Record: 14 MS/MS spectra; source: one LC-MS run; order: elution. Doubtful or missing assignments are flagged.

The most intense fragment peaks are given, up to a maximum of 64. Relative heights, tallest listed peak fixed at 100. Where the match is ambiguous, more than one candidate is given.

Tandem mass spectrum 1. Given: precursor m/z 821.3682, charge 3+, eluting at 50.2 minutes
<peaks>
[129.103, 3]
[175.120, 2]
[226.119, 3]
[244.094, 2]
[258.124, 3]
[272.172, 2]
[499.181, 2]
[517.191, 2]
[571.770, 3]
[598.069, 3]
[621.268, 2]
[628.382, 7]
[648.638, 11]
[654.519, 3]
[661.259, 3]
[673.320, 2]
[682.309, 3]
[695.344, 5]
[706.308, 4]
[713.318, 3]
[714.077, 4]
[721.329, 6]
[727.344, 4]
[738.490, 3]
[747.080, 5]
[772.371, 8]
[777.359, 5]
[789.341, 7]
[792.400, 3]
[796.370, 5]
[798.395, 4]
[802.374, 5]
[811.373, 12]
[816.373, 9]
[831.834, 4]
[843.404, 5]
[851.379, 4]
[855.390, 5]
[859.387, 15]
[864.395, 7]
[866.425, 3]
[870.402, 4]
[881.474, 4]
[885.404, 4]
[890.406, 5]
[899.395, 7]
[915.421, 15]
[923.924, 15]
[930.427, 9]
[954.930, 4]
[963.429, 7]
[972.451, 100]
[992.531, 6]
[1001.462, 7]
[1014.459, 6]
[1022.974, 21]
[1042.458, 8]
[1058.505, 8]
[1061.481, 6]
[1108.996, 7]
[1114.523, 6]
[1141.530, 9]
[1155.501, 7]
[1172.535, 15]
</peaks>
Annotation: y1-H2O 129.103; b3 244.094; b6-H2O 499.181; b6 517.191; y7-NH3 802.374; y15-NH3^2 851.379; y16-NH3^2 915.421; y16^2 923.924; y17^2 972.451; y18-NH3^2 1014.459; y18^2 1022.974; y20^2 1108.996
Interpretation: DGAGDTPQQNAEGERDLEETEAK via the M+2 peak
Posterior probability: 60%
Other contenders: other - 40%
Neutral mass: 2461.083 Da (M+2 peak)

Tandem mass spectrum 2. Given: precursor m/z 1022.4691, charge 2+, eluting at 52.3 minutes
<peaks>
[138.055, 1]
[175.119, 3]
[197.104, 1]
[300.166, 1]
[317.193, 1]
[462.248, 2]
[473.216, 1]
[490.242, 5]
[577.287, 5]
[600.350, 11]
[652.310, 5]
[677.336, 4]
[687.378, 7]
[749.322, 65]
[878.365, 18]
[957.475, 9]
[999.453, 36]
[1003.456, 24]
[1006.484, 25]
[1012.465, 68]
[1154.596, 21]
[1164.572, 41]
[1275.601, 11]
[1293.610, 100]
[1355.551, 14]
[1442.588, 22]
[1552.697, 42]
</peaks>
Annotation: y1 175.119; b2-NH3 197.104; y3-NH3 300.166; y3 317.193; a4 462.248; b4-NH3 473.216; b4 490.242; y6 600.350; y7 687.378; b7 749.322; b8 878.365; precursor-H2O^2 1012.465; y12 1164.572; y13-H2O 1275.601; y13 1293.610; b13 1355.551; b14 1442.588; y16 1552.697
Interpretation: GRFESGDEGTSTMSPSVAAR via the M+2 peak
Posterior probability: 90%
PTMs: none
Backbone bonds with an ion: 7 of 19
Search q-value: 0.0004
Neutral mass: 2042.924 Da (M+2 peak)

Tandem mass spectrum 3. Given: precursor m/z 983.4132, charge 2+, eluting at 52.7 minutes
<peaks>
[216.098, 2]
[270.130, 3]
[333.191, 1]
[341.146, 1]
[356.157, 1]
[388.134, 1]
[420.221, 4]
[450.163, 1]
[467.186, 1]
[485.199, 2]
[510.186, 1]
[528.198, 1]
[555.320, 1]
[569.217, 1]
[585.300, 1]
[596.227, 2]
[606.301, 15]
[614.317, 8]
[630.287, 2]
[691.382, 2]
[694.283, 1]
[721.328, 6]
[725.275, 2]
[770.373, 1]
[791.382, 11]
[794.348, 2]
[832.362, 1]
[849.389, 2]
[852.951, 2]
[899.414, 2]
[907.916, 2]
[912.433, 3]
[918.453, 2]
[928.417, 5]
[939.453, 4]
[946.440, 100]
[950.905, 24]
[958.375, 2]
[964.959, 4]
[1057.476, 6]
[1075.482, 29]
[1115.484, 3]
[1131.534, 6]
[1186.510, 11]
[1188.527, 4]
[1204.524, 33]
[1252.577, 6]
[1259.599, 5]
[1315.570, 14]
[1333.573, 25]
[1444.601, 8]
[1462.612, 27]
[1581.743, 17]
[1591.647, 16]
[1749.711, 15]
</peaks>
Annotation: b2 216.098; y3 333.191; int(PQD) 341.146; b4-H2O 356.157; int(EEE) 388.134; y4 420.221; b5-H2O 485.199; y5 606.301; y6 721.328; y7-NH3 832.362; y7 849.389; y8 946.440; y9-H2O 1057.476; y9 1075.482; y10-H2O 1186.510; y10 1204.524; y11-H2O 1315.570; y11 1333.573; y12-H2O 1444.601; y12 1462.612; y13 1591.647; y15 1749.711
Interpretation: SQGTEEEEEPQDWSGTR via the M+1 peak
Posterior probability: 99%
PTMs: none
Backbone bonds with an ion: 12 of 16
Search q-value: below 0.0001
Neutral mass: 1964.812 Da (M+1 peak)

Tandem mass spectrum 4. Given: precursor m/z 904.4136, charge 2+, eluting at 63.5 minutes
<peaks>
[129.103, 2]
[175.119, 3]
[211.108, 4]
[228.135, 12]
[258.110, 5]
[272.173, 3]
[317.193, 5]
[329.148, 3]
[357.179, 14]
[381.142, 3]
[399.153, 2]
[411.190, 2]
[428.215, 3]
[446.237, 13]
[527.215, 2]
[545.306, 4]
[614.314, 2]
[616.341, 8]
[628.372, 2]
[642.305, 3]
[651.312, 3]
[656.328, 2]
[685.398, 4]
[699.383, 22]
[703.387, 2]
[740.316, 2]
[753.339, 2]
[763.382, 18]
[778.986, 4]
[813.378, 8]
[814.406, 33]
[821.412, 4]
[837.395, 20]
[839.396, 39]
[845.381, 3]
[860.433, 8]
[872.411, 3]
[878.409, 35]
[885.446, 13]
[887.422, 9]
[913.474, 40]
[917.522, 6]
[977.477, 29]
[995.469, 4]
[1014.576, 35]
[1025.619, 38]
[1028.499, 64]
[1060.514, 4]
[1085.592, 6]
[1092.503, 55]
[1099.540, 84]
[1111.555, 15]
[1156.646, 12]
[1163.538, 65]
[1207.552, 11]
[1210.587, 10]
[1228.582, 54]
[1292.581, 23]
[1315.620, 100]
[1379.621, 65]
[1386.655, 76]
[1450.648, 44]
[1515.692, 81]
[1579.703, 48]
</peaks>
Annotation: y1 175.119; b2-NH3 211.108; b2 228.135; y3 317.193; int(QEA) 329.148; b3 357.179; b4-NH3 411.190; b4 428.215; y4 446.237; y5 545.306; y6 616.341; y7-CH4SO 699.383; y7 763.382; y8-CH4SO 814.406; y16-H2O^2 845.381; y8 878.409; y9-CH4SO 913.474; y9 977.477; y10-CH4SO 1028.499; y10 1092.503; y11-CH4SO 1099.540; y11 1163.538; y12-CH4SO 1228.582; y12 1292.581; y13-CH4SO 1315.620; y13 1379.621; y14-CH4SO 1386.655; y14 1450.648; y15-CH4SO 1515.692; y15 1579.703
Interpretation: VQEASEADVDM[Oxidation]AVEAAR via the M+1 peak
Posterior probability: 99%
PTMs: oxidation on M11
Backbone bonds with an ion: 14 of 16
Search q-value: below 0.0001
Neutral mass: 1806.813 Da (M+1 peak)

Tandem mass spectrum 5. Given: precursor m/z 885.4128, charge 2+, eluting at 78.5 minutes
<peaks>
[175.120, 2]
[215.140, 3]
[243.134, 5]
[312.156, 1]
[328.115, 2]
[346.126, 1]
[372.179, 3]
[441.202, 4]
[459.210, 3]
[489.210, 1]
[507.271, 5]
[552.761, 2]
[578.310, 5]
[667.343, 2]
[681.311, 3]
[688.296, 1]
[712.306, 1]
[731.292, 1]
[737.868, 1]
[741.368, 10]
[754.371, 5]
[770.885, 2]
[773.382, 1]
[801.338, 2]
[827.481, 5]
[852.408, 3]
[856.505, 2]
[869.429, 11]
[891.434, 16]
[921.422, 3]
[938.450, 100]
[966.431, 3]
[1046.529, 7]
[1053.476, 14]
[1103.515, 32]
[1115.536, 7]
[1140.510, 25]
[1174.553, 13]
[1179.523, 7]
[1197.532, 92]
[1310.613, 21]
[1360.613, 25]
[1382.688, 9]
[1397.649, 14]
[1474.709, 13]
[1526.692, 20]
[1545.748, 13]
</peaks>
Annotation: a2 215.140; b2 243.134; b4-H2O 441.202; b4 459.210; b8^2 489.210; y8 921.422; b9-H2O 1115.536; y11 1310.613; y13 1526.692
Interpretation: ELTDTC[Carbamidomethyl]KERESDTGK via the M+1 peak
Posterior probability: 40%
Other contenders: other - 60%
Neutral mass: 1768.811 Da (M+1 peak)

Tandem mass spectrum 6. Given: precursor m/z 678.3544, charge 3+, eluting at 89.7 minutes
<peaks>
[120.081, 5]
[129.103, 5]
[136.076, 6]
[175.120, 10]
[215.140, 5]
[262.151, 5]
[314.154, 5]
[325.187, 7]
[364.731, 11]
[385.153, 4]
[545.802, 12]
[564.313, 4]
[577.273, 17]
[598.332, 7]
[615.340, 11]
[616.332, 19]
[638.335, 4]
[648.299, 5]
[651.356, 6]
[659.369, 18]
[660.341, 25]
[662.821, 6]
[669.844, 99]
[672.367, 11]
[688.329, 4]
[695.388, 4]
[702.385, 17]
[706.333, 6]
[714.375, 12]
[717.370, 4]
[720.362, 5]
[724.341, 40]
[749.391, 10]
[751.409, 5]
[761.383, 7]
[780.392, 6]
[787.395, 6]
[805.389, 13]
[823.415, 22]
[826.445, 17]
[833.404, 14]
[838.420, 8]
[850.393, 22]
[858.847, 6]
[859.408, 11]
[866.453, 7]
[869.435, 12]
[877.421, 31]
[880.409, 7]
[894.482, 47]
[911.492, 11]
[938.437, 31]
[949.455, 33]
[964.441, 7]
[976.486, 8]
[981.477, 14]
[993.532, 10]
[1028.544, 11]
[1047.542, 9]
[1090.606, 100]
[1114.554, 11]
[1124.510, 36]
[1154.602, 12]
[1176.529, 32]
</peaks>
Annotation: y1 175.120; a2 215.140; int(PLN) 325.187; b3-H2O 385.153; y10^2 545.802; y5 651.356; y12^2 659.369; y14^2 751.409; y8 894.482; y9 993.532; y10 1090.606
Interpretation: EIC[Carbamidomethyl]QSPLNPVGSVHEPIR via the M+1 peak
Posterior probability: 85%
Other contenders: other - 15%
PTMs: carbamidomethylation on C3
Backbone bonds with an ion: 7 of 17
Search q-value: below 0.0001
Neutral mass: 2032.041 Da (M+1 peak)

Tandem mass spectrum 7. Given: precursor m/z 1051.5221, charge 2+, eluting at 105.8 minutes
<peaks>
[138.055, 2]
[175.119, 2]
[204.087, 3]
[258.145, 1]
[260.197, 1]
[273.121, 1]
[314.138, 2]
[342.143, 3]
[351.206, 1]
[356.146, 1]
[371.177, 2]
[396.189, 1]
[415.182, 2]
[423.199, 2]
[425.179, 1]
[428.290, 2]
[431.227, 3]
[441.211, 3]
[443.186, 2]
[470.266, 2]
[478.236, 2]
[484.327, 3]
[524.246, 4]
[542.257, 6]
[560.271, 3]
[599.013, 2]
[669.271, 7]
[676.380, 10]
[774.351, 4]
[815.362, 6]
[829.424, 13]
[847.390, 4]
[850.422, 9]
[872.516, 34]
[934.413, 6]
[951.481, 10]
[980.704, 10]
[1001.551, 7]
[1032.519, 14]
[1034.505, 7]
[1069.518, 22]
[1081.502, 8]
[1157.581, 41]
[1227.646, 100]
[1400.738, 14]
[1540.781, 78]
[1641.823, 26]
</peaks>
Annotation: y2 260.197; b4 273.121; b5-H2O 342.143; int(PEE) 356.146; int(TPTD) 415.182; b6-H2O 441.211; b7-H2O 542.257; b7 560.271; int(PTDPEE) 669.271; y6 676.380; y8 872.516; y9 1001.551; y11 1227.646; y14 1540.781; y15 1641.823
Interpretation: AGGSSVTPTDPEEPVSSLELK via the M+2 peak
Posterior probability: 90%
PTMs: none
Backbone bonds with an ion: 8 of 20
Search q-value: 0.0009
Neutral mass: 2101.030 Da (M+2 peak)

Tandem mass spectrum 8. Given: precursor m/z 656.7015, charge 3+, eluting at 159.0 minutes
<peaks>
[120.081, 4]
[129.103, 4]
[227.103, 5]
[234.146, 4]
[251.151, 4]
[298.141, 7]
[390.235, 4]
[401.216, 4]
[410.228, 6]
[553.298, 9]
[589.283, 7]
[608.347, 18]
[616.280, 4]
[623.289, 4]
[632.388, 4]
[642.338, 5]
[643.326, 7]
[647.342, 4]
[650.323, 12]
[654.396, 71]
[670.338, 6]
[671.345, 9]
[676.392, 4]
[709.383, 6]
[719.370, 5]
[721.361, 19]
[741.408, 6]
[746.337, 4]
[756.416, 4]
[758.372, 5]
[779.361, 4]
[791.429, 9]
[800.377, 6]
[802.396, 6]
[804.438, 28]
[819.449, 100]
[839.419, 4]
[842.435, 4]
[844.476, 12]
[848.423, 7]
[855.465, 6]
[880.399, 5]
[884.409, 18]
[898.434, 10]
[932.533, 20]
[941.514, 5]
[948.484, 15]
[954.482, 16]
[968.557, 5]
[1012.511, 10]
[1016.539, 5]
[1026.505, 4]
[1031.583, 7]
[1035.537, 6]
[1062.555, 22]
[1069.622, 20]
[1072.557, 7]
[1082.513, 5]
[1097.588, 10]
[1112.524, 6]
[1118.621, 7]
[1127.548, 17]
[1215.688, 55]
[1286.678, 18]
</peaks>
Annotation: int(PEA) 298.141; y3 401.216; y7^2 410.228; int(PEALAA) 553.298; y11^2 608.347; y7 819.449; y8 932.533; y11 1215.688
Interpretation: ISPEALAAPSVLPAHLPER
Posterior probability: 90%
PTMs: none
Error: -0.7 ppm
Backbone bonds with an ion: 4 of 18
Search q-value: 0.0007
Neutral mass: 1967.083 Da

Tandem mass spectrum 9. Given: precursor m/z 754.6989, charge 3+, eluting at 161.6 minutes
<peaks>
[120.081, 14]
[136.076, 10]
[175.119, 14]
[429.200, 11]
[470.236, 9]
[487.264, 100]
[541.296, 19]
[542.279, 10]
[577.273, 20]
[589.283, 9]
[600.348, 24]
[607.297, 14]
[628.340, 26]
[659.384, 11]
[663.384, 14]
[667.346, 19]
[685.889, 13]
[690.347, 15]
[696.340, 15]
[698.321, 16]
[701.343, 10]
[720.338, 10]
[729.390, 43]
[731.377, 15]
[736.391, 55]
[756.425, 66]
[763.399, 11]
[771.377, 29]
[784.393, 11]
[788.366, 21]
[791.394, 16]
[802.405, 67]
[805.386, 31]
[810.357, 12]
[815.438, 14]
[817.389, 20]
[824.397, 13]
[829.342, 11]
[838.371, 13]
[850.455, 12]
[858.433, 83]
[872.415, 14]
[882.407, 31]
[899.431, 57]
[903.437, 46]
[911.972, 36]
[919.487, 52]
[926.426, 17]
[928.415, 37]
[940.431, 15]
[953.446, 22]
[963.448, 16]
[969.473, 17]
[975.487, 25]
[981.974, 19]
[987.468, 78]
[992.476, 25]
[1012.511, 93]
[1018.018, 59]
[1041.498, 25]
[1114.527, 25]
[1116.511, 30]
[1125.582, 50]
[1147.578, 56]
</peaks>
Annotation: y1 175.119; y4-NH3 470.236; y4 487.264; b6 541.296; y5 600.348; y6 729.390; y7 858.433; y8-H2O 969.473; y8 987.468; y9 1116.511
Interpretation: EGVIAAMGGDLEEEEELPQSR via the M+3 peak
Posterior probability: 90%
PTMs: none
Backbone bonds with an ion: 8 of 20
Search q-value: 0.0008
Neutral mass: 2261.075 Da (M+3 peak)

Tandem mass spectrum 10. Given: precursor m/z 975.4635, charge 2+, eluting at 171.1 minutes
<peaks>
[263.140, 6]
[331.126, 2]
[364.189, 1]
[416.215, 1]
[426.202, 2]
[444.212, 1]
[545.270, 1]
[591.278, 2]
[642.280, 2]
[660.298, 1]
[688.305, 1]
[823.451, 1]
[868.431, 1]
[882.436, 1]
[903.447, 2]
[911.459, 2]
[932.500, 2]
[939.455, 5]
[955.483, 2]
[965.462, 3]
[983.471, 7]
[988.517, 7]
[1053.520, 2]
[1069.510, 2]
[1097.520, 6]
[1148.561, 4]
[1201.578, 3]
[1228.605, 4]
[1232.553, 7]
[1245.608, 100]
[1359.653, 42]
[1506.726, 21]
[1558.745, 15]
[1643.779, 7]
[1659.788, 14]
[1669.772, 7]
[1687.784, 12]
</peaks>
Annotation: y2 263.140; b4 331.126; y3 364.189; a5 416.215; b5-H2O 426.202; b5 444.212; b6 591.278; b7-NH3 688.305; y17^2 903.447; y10 988.517; y11 1148.561; b12 1232.553; y12 1245.608; y13 1359.653; y14 1506.726; a17 1659.788; b17-H2O 1669.772; b17 1687.784
Interpretation: GSADLFNPC[Carbamidomethyl]GGRPASVTPF
Posterior probability: 99%
PTMs: carbamidomethylation on C9
Error: +1.2 ppm
Backbone bonds with an ion: 10 of 18
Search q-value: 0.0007
Neutral mass: 1948.912 Da

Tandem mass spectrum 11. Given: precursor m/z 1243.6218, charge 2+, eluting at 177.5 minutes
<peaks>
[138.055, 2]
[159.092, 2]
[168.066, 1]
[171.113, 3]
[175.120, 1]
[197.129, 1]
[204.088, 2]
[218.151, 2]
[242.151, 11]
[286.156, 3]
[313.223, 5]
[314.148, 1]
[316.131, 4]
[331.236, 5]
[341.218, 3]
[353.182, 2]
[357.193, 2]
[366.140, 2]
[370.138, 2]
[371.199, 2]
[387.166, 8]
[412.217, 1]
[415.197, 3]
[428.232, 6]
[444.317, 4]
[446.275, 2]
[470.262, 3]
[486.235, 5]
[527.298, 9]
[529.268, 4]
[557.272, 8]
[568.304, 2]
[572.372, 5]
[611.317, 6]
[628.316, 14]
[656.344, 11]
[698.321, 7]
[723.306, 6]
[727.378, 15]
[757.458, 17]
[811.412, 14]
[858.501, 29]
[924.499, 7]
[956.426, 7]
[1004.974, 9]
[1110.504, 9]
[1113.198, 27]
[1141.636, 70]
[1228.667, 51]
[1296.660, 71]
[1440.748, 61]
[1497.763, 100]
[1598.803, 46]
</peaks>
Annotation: Imm-W 159.092; b2 171.113; y2 218.151; b3 242.151; int(VW) 286.156; y3-H2O 313.223; int(GQQ) 314.148; int(WE) 316.131; y3 331.236; b4 341.218; int(AVW) 357.193; int(WEA) 387.166; int(VWE) 415.197; int(AAVW) 428.232; y4 444.317; int(AVWE) 486.235; b5 527.298; y5 572.372; b6 656.344; int(PWTGQQ) 698.321; b7 727.378; y7 757.458; y8 858.501; y10 1141.636; y11 1228.667; y13 1440.748; y14 1497.763; y15 1598.803
Interpretation: VAAVWEAC[Carbamidomethyl]TGPDSPWTGQQIIAK via the M+1 peak
Posterior probability: 99%
PTMs: carbamidomethylation on C8
Backbone bonds with an ion: 17 of 22
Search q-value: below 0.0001
Neutral mass: 2485.229 Da (M+1 peak)

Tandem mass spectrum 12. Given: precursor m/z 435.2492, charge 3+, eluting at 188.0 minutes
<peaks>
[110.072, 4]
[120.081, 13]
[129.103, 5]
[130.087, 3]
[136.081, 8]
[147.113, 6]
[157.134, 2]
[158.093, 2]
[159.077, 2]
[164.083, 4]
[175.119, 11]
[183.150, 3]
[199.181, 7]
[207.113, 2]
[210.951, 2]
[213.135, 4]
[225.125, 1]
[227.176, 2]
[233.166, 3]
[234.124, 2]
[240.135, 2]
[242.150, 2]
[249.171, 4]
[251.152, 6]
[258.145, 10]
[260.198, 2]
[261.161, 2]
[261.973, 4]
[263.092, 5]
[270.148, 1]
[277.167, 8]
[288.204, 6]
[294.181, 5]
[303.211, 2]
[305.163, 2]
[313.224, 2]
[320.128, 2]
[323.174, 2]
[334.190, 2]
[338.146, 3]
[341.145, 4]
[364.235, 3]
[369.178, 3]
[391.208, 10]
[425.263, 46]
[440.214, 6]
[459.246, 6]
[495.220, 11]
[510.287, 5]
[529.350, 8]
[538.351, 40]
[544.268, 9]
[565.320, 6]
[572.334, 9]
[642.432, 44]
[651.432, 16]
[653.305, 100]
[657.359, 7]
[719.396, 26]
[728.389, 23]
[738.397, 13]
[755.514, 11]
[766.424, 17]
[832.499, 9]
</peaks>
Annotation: Imm-H 110.072; Imm-F 120.081; y1-NH3 158.093; b1 164.083; y1 175.119; int(II-CO) 199.181; y3^2 213.135; int(II) 227.176; a2 249.171; int(IH) 251.152; y4-NH3^2 261.161; b2 277.167; y2 288.204; b3 334.190; int(IIH) 364.235; b4 391.208; y3 425.263; y4 538.351; y5 651.432; b6 653.305
Interpretation: [Delta:H(2)C(2)]-HLGGFDIIHLR
Posterior probability: 85%
Other contenders: other - 15%
PTMs: an acetaldehyde adduct on the N-terminus
Error: +4.7 ppm
Backbone bonds with an ion: 9 of 10
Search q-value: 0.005
Neutral mass: 1302.726 Da

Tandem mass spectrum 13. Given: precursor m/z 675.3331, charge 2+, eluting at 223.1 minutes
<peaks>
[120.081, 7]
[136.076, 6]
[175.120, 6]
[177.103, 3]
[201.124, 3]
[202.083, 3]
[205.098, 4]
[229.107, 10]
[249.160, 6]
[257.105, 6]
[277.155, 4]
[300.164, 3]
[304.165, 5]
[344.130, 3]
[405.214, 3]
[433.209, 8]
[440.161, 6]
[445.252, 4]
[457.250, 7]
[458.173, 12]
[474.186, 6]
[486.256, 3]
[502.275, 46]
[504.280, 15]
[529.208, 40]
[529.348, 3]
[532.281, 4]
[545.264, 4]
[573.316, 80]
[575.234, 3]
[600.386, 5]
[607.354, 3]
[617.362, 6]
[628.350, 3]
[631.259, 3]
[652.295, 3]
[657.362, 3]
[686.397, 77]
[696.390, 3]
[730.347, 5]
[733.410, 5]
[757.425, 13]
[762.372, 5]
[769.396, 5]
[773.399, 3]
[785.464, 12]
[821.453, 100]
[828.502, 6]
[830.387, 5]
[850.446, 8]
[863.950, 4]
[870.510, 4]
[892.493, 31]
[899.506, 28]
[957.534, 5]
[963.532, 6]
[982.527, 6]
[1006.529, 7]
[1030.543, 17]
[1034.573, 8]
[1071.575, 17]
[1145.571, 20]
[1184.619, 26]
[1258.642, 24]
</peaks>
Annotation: Imm-F 120.081; y1 175.120; b3 344.130; b4-H2O 440.161; b4 458.173; y4 504.280; b5 529.208; y5 617.362; y6-NH3 657.362; y7 821.453; y8 892.493; y9 1006.529
Interpretation: C[Pyro-carbamidomethyl]ISNAFGLELSR
Posterior probability: 70%
Other contenders: other - 30%
Neutral mass: 1348.652 Da

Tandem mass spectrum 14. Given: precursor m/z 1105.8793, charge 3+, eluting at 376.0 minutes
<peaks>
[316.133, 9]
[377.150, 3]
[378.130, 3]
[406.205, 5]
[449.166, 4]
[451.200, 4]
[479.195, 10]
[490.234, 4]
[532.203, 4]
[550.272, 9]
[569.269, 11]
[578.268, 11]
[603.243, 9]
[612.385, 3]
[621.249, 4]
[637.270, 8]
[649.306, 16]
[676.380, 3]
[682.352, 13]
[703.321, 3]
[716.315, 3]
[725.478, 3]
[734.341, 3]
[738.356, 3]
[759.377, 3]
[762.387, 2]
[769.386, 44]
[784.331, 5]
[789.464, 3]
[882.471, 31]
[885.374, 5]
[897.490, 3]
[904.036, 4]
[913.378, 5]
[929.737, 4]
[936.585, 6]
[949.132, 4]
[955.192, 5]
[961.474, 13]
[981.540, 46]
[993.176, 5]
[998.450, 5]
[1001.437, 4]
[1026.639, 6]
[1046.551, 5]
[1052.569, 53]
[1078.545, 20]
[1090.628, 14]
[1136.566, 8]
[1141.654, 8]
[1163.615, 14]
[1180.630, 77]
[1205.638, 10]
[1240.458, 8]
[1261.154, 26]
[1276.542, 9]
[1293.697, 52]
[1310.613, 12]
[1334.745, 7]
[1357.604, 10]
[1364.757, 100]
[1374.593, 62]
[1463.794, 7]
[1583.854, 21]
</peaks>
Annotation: int(PAM[Oxidation]) 316.133; y4 406.205; int(PAM[Oxidation]Y) 479.195; y5 569.269; int(PAM[Oxidation]YV) 578.268; b5 637.270; int(PAM[Oxidation]YVA) 649.306; y6 682.352; y7 769.386; b6 784.331; y8 882.471; b7 913.378; y9 981.540; y10 1052.569; y11-NH3 1163.615; y11 1180.630; y12 1293.697; b11-NH3 1357.604; y13 1364.757; b11 1374.593; y14 1463.794
Interpretation: MTQIM[Dioxidation]FETFNVPAM[Oxidation]YVAIQAVLSLYSSGR
Posterior probability: 70%
Other contenders: M[Dioxidation]TQIMFETFNVPAM[Oxidation]YVAIQAVLSLYSSGR - 15%; other - 15%
The site of the modification is ambiguous.
Neutral mass: 3314.616 Da

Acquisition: The study's record names Homo sapiens and Toxoplasma gondii RH. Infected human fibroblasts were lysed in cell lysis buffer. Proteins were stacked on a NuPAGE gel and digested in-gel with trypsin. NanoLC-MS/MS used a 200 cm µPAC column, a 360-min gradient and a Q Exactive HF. The sample: strain: RH AP2XII-1 mAID / AP2XI-2 mAID; material: infected human foreskin fibroblast cells; genotype: AP2XII-1 and AP2XI-2 conditional double knockdown (auxin-inducible degron); treatment: indole-3-acetic acid (AP2 depletion); time: 48 h; medium: DMEM with 10% fetal bovine serum. Enzyme used for proteolysis: trypsin. Tandem mass spectra were obtained on Q Exactive HF.